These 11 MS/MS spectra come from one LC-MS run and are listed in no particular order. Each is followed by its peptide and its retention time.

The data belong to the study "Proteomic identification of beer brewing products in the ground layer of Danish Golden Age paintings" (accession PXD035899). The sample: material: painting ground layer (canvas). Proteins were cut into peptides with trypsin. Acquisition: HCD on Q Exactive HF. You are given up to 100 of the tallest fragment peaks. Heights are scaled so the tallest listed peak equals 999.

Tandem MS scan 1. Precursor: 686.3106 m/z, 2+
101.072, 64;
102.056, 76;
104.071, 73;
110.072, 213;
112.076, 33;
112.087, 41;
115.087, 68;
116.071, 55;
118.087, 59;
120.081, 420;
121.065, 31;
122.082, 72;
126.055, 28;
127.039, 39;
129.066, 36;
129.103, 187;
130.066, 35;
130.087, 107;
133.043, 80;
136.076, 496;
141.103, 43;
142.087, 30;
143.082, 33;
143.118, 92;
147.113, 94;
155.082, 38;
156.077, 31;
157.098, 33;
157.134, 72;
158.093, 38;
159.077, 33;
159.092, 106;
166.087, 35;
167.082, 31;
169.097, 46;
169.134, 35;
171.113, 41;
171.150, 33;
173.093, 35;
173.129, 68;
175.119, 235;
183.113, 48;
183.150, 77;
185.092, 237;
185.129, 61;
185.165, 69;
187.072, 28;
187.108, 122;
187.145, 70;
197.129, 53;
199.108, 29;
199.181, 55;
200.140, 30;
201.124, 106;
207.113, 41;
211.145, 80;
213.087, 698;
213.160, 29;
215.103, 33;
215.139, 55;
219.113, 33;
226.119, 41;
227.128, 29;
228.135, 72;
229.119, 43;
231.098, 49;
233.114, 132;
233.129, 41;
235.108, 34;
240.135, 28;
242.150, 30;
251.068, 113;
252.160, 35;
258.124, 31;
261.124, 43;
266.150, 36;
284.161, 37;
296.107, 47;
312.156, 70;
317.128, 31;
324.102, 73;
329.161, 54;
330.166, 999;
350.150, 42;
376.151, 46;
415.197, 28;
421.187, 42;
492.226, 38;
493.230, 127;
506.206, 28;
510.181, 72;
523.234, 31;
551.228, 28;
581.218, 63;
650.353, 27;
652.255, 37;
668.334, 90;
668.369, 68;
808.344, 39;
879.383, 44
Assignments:
y1 +V: 118.087
y2 +D: 233.114
y3 +P: 330.166
y4 +Y: 493.230
b2 +AG: 129.066
b3 +V: 228.135
b5 +C(cam)Y: 551.228
b7 +WA: 808.344
b8 +A: 879.383
y2-H2O: 215.103
y3-H2O: 312.156
a2: 101.072
a3: 200.140
a5: 523.234
int(GVC(cam)): 317.128
int(WAA): 329.161
int(YPD): 376.151
int(YWA): 421.187
int(YWAA): 492.226
int(C(cam)YW): 510.181
int(C(cam)YWA): 581.218
imm(C(cam)): 133.043
imm(Y): 136.076
imm(W): 159.092
Proposed peptides:
1. AGVC(cam)YWAAYPDV (high)
RT (min): 50.5

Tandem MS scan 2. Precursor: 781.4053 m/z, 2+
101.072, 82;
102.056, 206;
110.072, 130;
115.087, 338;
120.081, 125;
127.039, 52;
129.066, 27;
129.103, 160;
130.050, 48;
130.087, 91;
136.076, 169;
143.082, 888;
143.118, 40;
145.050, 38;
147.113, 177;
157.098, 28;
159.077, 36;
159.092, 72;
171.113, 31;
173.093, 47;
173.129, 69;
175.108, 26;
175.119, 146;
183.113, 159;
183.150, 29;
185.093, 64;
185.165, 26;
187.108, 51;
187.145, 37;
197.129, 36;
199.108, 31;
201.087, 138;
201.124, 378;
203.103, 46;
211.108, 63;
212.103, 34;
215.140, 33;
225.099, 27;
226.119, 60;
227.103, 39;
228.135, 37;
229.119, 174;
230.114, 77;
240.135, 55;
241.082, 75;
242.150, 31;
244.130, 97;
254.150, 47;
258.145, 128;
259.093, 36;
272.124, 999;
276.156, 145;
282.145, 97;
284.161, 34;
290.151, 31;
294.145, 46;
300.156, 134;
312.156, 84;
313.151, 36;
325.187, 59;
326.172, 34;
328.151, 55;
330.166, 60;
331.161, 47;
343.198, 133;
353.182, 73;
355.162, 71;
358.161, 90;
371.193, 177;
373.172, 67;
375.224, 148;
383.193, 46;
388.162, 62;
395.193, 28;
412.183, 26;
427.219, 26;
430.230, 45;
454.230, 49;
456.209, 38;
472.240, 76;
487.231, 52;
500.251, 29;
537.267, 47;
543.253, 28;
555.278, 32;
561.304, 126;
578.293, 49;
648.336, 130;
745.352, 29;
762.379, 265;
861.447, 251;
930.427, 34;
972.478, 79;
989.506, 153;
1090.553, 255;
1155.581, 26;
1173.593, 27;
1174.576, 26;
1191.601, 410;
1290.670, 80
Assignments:
y1 +K: 147.113
y2 +E: 276.156
y3 +V: 375.224
y4 +W: 561.304
y5 +S: 648.336
y6 +N: 762.379
y7 +V: 861.447
y8 +Q: 989.506
y9 +T: 1090.553
y10 +T: 1191.601
y11 +V: 1290.670
b2 +AA: 143.082
b3 +E: 272.124
b4 +V: 371.193
b5 +T: 472.240
y1-H2O: 129.103
y1-NH3: 130.087
y2-H2O: 258.145
y6-NH3: 745.352
y8-NH3: 972.478
y9-NH3++: 537.267
y10-H2O: 1173.593
y10-NH3: 1174.576
b4-H2O: 353.182
b5-H2O: 454.230
b6-H2O: 555.278
a2: 115.087
a3: 244.130
a4: 343.198
int(AE-CO): 173.093
int(VT-CO): 173.129
int(TT-CO): 175.108
int(VT-H2O): 183.113
int(TT-H2O): 185.093
int(AE): 201.087
int(VT): 201.124
int(TT): 203.103
int(EV-H2O): 211.108
int(TQ-H2O): 212.103
int(QV): 228.135
int(EV): 229.119
int(TQ): 230.114
int(AEV-H2O): 282.145
int(AEV): 300.156
int(EVT-H2O): 312.156
int(TTQ-H2O): 313.151
int(EVT): 330.166
int(TTQ): 331.161
int(NSW): 388.162
int(VTTQ): 430.230
int(VNSW): 487.231
imm(Q): 101.072
imm(E): 102.056
imm(W): 159.092
Proposed peptides:
1. AAEVTTQVNSWVEK (high)
RT (min): 33.4

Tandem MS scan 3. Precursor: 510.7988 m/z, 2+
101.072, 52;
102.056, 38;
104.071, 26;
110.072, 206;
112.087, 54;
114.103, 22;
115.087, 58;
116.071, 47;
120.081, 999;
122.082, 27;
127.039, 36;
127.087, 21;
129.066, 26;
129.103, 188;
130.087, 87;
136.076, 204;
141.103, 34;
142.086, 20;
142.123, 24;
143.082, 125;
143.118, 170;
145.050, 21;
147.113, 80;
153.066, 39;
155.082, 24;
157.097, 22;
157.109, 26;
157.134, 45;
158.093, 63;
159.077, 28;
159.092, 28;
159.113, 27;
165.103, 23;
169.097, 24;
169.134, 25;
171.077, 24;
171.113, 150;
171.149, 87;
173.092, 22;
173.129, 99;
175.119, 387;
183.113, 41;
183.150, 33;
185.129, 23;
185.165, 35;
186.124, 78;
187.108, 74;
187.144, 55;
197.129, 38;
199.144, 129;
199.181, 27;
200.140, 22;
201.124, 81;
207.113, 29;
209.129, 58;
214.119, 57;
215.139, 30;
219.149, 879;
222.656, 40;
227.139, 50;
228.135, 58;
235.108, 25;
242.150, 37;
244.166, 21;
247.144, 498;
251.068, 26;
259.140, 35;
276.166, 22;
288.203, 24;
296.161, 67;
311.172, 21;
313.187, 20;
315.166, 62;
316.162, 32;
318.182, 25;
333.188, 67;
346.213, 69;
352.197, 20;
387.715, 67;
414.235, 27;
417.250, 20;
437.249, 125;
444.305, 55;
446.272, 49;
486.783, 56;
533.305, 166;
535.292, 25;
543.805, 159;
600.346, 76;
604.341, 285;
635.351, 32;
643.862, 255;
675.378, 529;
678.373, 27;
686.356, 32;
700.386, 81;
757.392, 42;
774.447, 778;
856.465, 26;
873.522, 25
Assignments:
y1 +R: 175.119
y2 +T: 276.166
y3 +G: 333.188
y4 +I: 446.272
y5 +S: 533.305
y6 +A: 604.341
y7 +A: 675.378
y8 +V: 774.447
y9 +V: 873.522
b2 +FV: 247.144
b3 +V: 346.213
b4 +A: 417.250
y1-H2O: 157.109
y1-NH3: 158.093
y2-NH3: 259.140
y3-NH3: 316.162
a2: 219.149
int(AA-CO): 115.087
int(AA): 143.082
int(VA-CO): 143.118
int(AS): 159.077
int(VA): 171.113
int(VV-CO): 171.149
int(SI-CO): 173.129
int(SI-H2O): 183.113
int(VV): 199.144
int(SI): 201.124
int(VAA): 242.150
imm(R-NH3): 112.087
imm(F): 120.081
Proposed peptides:
1. FVVAASIGTR (high)
RT (min): 31.1

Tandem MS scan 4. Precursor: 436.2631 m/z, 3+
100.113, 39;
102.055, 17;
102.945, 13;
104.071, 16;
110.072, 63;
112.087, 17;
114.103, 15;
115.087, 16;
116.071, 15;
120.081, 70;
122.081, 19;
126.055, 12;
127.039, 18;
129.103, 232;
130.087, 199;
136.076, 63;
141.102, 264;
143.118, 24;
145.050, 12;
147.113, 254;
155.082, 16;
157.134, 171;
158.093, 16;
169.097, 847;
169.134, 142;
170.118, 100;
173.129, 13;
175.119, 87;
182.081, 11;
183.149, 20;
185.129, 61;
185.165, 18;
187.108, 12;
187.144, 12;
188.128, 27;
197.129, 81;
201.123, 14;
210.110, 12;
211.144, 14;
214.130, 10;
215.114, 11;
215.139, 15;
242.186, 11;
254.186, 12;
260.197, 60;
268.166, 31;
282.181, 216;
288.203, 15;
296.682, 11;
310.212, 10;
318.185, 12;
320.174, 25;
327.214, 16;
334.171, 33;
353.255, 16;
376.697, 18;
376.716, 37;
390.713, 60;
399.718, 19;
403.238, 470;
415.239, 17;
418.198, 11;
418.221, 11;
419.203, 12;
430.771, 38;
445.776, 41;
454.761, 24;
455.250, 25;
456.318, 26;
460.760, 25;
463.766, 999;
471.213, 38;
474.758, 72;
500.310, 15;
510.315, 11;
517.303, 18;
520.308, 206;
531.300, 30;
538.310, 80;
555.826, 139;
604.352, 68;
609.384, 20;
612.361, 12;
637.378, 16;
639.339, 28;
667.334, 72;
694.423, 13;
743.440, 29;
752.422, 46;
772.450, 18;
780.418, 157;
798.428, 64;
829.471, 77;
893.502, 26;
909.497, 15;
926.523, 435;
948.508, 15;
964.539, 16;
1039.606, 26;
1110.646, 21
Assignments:
y1 +K: 147.113
y2 +L: 260.197
y4 +PV: 456.318
y6 +C(cam)R: 772.450
y7 +G: 829.471
y7++: 415.239
y8 +P: 926.523
y8++: 463.766
y9 +L: 1039.606
y9++: 520.308
y10 +A: 1110.646
y10++: 555.826
y11++ +P: 604.352
y11+++: 403.238
b2 +VP: 197.129
b3 +A: 268.166
b9: 948.508
b9++: 474.758
y1-H2O: 129.103
y1-NH3: 130.087
y2-H2O: 242.186
y8-NH3: 909.497
y8-NH3++: 455.250
a2: 169.134
int(PA-CO): 141.102
int(PG): 155.082
int(AL-CO): 157.134
int(PA): 169.097
int(LP-CO): 183.149
int(AL): 185.129
int(LP): 211.144
int(PAL): 282.181
int(PVL): 310.212
int(PGC(cam)R): 471.213
int(PGC(cam)RPV): 667.334
imm(R-NH3): 112.087
Proposed peptides:
1. VPALPGC(cam)RPVLK (high)
RT (min): 28.8

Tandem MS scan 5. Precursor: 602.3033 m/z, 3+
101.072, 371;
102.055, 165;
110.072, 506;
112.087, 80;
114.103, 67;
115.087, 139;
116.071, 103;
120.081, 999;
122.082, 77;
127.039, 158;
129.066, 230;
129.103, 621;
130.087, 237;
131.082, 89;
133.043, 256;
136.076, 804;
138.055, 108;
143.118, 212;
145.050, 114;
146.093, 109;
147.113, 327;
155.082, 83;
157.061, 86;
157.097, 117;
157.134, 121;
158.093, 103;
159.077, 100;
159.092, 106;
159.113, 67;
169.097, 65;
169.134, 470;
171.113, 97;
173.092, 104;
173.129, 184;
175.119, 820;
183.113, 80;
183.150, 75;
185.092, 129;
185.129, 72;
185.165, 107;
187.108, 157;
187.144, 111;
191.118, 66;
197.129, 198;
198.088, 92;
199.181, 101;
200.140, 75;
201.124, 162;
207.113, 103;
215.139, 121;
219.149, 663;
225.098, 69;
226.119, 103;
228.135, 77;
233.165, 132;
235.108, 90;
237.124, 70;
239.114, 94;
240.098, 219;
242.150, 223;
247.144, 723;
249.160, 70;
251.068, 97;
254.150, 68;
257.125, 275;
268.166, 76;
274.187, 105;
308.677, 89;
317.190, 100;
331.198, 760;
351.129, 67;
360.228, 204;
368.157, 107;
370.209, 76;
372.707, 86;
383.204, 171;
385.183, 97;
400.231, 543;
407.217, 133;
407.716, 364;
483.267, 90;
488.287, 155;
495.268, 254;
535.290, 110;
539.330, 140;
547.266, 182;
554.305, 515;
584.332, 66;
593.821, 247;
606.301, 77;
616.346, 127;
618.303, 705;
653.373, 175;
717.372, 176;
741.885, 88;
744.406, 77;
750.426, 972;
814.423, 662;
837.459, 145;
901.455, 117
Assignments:
y1 +R: 175.119
y3 +PQ: 400.231
y4 +M(ox): 547.266
y5 +A: 618.303
y6 +V: 717.372
y7 +P: 814.423
y7++: 407.716
y8 +S: 901.455
b2 +VF: 247.144
b3 +L: 360.228
b4 +Q: 488.287
b5 +Q: 616.346
b6 +Q: 744.406
y1-NH3: 158.093
y3-NH3: 383.204
y4-CH4SO: 483.267
y5-CH4SO: 554.305
y6-CH4SO: 653.373
y7-CH4SO: 750.426
y8-CH4SO: 837.459
a2: 219.149
int(PVA): 268.166
int(LQQ): 370.209
int(QQQ): 385.183
imm(Q): 101.072
imm(R-NH3): 112.087
imm(F): 120.081
imm(C(cam)): 133.043
Proposed peptides:
1. VFLQQQC(cam)SPVAM(ox)PQR (high)
RT (min): 29.6

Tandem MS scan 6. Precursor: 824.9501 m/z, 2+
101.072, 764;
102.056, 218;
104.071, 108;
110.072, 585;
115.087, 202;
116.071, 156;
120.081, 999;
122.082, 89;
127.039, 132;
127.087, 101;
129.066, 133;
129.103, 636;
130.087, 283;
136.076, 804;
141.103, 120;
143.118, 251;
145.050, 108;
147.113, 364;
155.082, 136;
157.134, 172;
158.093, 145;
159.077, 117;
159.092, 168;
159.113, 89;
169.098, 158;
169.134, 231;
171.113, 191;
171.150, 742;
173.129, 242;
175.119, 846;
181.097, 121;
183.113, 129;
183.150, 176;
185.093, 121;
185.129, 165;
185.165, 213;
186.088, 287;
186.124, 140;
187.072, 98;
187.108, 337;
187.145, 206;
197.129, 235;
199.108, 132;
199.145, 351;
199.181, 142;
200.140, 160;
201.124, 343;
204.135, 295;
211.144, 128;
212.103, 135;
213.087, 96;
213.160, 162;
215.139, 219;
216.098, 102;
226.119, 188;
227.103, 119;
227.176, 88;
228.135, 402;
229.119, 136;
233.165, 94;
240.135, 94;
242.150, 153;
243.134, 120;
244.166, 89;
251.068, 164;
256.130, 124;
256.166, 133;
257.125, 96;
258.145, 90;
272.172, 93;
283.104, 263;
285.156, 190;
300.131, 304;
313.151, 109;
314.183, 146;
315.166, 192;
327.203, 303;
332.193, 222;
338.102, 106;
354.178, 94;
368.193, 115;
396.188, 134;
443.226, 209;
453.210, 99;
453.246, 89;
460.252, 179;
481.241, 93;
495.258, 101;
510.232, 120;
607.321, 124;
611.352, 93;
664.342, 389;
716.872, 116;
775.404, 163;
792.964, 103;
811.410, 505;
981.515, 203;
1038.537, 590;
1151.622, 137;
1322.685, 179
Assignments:
y1 +K: 147.113
y2 +G: 204.135
y3 +Q: 332.193
y4 +Q: 460.252
y5 +F: 607.321
y6 +G: 664.342
y7 +F: 811.410
y9 +GI: 981.515
y10 +G: 1038.537
y11 +L: 1151.622
y13 +GN: 1322.685
y15++ +VQ: 775.404
b2 +VV: 199.145
b3 +Q: 327.203
b6 +GNL: 611.352
y1-H2O: 129.103
y1-NH3: 130.087
y2-H2O: 186.124
y2-NH3: 187.108
y3-H2O: 314.183
y3-NH3: 315.166
y4-NH3: 443.226
b5-NH3: 481.241
a2: 171.150
int(LGG): 228.135
int(VQG): 285.156
int(QGN): 300.131
imm(Q): 101.072
imm(F): 120.081
Proposed peptides:
1. VVQGNLGGIFGFQQGK (high)
RT (min): 45.9

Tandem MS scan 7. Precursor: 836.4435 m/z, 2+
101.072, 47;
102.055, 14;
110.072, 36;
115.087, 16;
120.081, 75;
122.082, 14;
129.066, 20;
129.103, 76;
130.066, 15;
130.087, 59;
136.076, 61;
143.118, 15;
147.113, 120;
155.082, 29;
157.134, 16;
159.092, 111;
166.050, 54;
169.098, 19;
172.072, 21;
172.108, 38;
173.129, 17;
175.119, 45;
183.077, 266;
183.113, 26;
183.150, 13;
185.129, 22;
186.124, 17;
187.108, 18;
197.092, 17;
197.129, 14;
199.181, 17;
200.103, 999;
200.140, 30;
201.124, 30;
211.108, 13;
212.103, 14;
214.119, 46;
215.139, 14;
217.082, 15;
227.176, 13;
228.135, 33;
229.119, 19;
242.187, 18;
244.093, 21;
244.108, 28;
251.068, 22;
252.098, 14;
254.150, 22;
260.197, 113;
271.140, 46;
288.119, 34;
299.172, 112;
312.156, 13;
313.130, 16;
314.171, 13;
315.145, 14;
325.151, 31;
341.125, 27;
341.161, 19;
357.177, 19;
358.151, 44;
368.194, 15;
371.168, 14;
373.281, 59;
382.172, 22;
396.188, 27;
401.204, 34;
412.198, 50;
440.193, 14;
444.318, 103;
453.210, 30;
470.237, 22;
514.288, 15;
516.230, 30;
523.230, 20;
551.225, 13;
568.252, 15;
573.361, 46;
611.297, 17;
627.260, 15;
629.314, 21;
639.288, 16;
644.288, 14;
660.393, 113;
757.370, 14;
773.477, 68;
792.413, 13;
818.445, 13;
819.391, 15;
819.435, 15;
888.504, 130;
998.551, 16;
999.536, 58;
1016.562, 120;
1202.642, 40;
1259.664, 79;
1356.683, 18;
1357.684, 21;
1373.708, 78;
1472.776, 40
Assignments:
y1 +K: 147.113
y2 +L: 260.197
y3 +L: 373.281
y4 +A: 444.318
y5 +E: 573.361
y6 +S: 660.393
y7 +L: 773.477
y8 +D: 888.504
y9 +Q: 1016.562
y10 +W: 1202.642
y11 +G: 1259.664
y12 +N: 1373.708
y13 +V: 1472.776
b2 +AQ: 200.103
b3 +V: 299.172
b5 +NG: 470.237
y1-H2O: 129.103
y1-NH3: 130.087
y2-H2O: 242.187
y9-H2O: 998.551
y9-NH3: 999.536
y12-NH3: 1356.683
y14-NH3++: 792.413
b2-NH3: 183.077
b4-NH3: 396.188
b5-NH3: 453.210
b6-NH3: 639.288
a2: 172.108
int(AL-CO): 157.134
int(NG): 172.072
int(LS-CO): 173.129
int(LS-H2O): 183.113
int(AL): 185.129
int(VN-CO): 186.124
int(LL-CO): 199.181
int(QV-CO): 200.140
int(LS): 201.124
int(VN): 214.119
int(SE): 217.082
int(LL): 227.176
int(QV): 228.135
int(DL): 229.119
int(QD): 244.093
int(GW): 244.108
int(VNG): 271.140
int(SEA): 288.119
int(EAL): 314.171
int(WQ): 315.145
int(QDL): 357.177
int(NGW): 358.151
int(LSEA): 401.204
imm(Q): 101.072
imm(E): 102.055
imm(W): 159.092
y12-NH3 isotope: 1357.684
Proposed peptides:
1. AQVNGWQDLSEALLK (high)
RT (min): 55.5

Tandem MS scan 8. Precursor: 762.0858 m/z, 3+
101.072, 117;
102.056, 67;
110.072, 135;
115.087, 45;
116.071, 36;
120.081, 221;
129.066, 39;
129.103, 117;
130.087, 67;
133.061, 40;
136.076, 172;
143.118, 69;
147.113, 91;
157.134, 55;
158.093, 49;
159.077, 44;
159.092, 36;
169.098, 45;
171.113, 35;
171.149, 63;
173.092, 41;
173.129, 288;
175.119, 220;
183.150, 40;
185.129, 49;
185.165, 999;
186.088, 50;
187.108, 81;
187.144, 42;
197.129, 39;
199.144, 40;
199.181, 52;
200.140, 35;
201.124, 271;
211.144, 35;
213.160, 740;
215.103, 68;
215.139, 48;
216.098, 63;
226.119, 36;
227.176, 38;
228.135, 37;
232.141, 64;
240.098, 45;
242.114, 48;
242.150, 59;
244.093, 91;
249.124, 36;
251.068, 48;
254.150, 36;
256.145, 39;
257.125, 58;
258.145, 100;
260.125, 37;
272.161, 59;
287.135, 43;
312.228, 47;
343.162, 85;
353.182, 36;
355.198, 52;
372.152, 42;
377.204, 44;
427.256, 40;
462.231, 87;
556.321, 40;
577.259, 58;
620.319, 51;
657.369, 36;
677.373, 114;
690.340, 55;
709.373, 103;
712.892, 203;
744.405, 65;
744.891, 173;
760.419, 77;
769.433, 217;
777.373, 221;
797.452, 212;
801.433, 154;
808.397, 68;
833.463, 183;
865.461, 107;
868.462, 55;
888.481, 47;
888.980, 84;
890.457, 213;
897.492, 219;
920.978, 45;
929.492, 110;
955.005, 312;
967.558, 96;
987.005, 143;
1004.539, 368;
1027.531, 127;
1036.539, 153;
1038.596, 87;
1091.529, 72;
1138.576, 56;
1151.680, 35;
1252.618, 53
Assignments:
y1 +R: 175.119
y5: 620.319
y7 +ST: 808.397
y9 +PW: 1091.529
y12++ +GRL: 709.373
y13++ +A: 744.891
y14++ +L: 801.433
y15++ +Q: 865.461
y16++ +Q: 929.492
y17++ +D: 987.005
y18++ +V: 1036.539
b2 +LV: 213.160
b3 +V: 312.228
b4 +D: 427.256
y1-NH3: 158.093
y5-CH4SO: 556.321
y6-CH4SO: 657.369
y7-CH4SO: 744.405
y12-CH4SO++: 677.373
y13-CH4SO++: 712.892
y14-CH4SO++: 769.433
y15-CH4SO++: 833.463
y16-CH4SO++: 897.492
y16-NH3++: 920.978
y17-CH4SO++: 955.005
y18-CH4SO++: 1004.539
y18-H2O++: 1027.531
a2: 185.165
int(LAG): 242.150
int(TGL-H2O): 254.150
int(TGL): 272.161
int(VDQ): 343.162
int(DQQ): 372.152
imm(Q): 101.072
imm(W): 159.092
Proposed peptides:
1. LVVDQQLAGRLPWSTGLQM(ox)R (high)
Probably co-isolated: TASLLAGIPETVPVR, 2+, precursor 762.45. Ions: b2 173.092, b3 260.125, y7 797.452, y9 967.558, y10 1038.596, y11 1151.680
RT (min): 47.6

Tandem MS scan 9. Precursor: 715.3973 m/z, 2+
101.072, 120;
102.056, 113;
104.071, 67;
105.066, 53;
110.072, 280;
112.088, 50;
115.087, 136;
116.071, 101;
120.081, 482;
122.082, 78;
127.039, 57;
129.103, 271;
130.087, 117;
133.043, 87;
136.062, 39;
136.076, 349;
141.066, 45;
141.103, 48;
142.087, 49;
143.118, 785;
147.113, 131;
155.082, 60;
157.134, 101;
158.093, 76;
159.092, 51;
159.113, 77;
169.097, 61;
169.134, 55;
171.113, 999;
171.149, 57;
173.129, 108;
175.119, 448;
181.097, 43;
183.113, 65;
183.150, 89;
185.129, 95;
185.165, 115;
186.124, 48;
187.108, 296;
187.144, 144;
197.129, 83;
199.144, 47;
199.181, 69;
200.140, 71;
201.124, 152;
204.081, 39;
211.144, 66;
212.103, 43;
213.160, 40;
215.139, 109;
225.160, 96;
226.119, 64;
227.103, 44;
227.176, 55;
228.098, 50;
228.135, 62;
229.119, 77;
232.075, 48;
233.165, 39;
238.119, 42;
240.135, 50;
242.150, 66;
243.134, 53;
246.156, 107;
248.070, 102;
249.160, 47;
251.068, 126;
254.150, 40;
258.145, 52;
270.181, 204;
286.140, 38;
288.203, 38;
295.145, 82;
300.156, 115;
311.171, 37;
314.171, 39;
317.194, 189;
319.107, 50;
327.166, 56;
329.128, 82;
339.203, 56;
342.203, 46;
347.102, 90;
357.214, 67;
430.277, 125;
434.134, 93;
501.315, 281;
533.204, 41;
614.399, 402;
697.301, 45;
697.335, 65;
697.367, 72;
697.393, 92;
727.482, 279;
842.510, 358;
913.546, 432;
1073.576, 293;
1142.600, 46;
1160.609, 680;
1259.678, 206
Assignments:
y1 +R: 175.119
y2 +A: 246.156
y3 +A: 317.194
y4 +L: 430.277
y5 +A: 501.315
y6 +L: 614.399
y7 +I: 727.482
y8 +D: 842.510
y9 +A: 913.546
y10 +C(cam): 1073.576
y11 +S: 1160.609
y12 +V: 1259.678
b2 +AV: 171.113
b3 +V: 270.181
b4 +S: 357.214
y1-NH3: 158.093
y11-H2O: 1142.600
b4-H2O: 339.203
a2: 143.118
int(LA-CO): 157.134
int(VS-CO): 159.113
int(VS-H2O): 169.097
int(VV-CO): 171.149
int(LA): 185.129
int(VS): 187.108
int(VV): 199.144
int(IL-CO): 199.181
int(DI-CO): 201.124
int(C(cam)A-CO): 204.081
int(IL): 227.176
int(DI): 229.119
int(C(cam)A): 232.075
int(SC(cam)): 248.070
int(ADI): 300.156
int(SC(cam)A): 319.107
int(DIL): 342.203
int(C(cam)AD): 347.102
int(SC(cam)AD): 434.134
imm(R-NH3): 112.088
imm(C(cam)): 133.043
Proposed peptides:
1. AVVSC(cam)ADILALAAR (high)
RT (min): 48.6

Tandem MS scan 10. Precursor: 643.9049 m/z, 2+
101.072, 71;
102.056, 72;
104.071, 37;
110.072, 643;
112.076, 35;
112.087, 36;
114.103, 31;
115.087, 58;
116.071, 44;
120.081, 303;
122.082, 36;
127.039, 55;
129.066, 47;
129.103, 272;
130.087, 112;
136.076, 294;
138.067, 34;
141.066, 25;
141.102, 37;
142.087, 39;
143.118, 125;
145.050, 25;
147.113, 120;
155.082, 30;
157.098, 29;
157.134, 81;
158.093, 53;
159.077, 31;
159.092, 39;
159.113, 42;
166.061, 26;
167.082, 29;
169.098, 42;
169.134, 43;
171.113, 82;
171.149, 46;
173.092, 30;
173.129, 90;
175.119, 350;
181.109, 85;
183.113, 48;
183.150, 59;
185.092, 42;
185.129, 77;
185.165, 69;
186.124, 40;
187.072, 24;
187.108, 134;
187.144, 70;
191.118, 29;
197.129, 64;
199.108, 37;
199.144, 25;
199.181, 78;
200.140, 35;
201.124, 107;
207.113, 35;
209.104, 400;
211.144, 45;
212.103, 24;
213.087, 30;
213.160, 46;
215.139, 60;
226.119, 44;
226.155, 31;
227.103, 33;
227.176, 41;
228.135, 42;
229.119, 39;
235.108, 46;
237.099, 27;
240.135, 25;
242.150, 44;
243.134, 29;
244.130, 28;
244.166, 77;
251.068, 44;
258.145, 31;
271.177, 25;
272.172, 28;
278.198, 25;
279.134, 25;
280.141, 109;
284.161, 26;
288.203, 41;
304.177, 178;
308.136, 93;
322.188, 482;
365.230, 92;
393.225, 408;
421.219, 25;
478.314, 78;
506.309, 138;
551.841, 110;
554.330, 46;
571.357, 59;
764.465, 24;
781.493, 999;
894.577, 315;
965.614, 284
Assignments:
y1 +R: 175.119
y2 +L: 288.203
y5 +PSV: 571.357
y7 +PL: 781.493
y8 +L: 894.577
y9 +A: 965.614
y10++ +H: 551.841
b2 +IA: 185.129
b3 +H: 322.188
b4 +A: 393.225
b5 +L: 506.309
y1-NH3: 158.093
y2-NH3: 271.177
y5-NH3: 554.330
y7-NH3: 764.465
b3-H2O: 304.177
a2: 157.134
a4: 365.230
a5: 478.314
int(PS-CO): 157.098
int(SV-CO): 159.113
int(PS-H2O): 167.082
int(SV-H2O): 169.098
int(AH-CO): 181.109
int(LP-CO): 183.150
int(PS): 185.092
int(VL-CO): 185.165
int(SV): 187.108
int(AH): 209.104
int(LP): 211.144
int(VL): 213.160
int(AHA): 280.141
int(PSV): 284.161
imm(H): 110.072
imm(R-NH3): 112.087
Proposed peptides:
1. IAHALPLPSVLR (high)
RT (min): 38.9

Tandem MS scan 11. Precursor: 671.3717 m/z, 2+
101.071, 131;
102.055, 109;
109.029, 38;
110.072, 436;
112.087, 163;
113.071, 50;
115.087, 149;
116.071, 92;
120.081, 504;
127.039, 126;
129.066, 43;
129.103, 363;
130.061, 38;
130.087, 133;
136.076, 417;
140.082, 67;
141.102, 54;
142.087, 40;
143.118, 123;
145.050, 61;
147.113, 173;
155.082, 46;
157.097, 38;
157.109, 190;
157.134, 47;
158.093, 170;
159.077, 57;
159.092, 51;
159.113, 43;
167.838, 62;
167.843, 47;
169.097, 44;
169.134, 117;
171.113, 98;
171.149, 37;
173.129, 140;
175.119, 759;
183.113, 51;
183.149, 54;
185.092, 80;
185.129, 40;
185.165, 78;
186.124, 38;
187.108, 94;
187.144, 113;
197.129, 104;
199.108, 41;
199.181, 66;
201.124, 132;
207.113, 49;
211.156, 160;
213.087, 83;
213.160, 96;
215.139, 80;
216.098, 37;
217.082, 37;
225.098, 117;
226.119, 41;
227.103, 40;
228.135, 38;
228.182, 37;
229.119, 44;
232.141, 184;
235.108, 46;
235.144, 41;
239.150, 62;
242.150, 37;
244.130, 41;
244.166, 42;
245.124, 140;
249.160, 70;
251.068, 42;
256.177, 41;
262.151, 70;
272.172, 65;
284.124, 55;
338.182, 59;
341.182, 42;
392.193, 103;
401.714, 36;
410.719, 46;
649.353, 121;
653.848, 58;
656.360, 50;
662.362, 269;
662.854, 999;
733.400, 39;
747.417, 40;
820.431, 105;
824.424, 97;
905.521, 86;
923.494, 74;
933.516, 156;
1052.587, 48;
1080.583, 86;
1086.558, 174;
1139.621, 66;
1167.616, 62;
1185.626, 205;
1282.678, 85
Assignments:
y1 +R: 175.119
y2 +S: 262.151
y7: 824.424
y8 +V: 923.494
y9 +Y: 1086.558
y10 +V: 1185.626
b2 +RV: 256.177
b6: 733.400
b7 +S: 820.431
b7++: 410.719
b8 +L: 933.516
b9 +F: 1080.583
b10 +S: 1167.616
y1-H2O: 157.109
y1-NH3: 158.093
y2-NH3: 245.124
y3-NH3: 392.193
b2-NH3: 239.150
b7-H2O++: 401.714
a2: 228.182
a8: 905.521
a9: 1052.587
a10: 1139.621
precursor-H2O++: 662.362
precursor-NH3++: 662.854
int(VT-CO): 173.129
int(VT-H2O): 183.113
int(VT): 201.124
int(FS-CO): 207.113
int(TN): 216.098
int(FS): 235.108
imm(R-NH3): 112.087
imm(F): 120.081
imm(Y): 136.076
Proposed peptides:
1. RVYVTNSLFSR (high)
RT (min): 30.7